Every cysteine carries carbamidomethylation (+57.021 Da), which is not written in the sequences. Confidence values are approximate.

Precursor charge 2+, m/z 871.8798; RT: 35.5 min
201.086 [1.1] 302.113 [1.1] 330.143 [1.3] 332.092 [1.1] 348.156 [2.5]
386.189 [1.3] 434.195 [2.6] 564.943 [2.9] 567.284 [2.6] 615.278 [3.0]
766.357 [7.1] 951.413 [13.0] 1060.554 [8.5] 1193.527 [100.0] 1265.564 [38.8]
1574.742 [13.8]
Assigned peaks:
- y4, 434.195
- y7, 766.357
- y9, 951.413
- y12, 1193.527
- b2, 201.086
- b3, 348.156
- b3-H2O, 330.143
Possible sequences:
1. EAFMAGGQNANFAGSDR	good, 90%
Error: -1.6 ppm
Bonds covered: 6 of 16
Protein match: Phosphate-binding protein (pstS, A0AAI8ZK21)

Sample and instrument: In terms of species, the sample is from Clavibacter nebraskensis NCPPB 2581. The sample: material: bacterial secretome; strain: DOAB232 (weakly aggressive); medium: tomato xylem sap (non-host). The peptides result from digestion with trypsin. For these measurements the instrument was Q Exactive.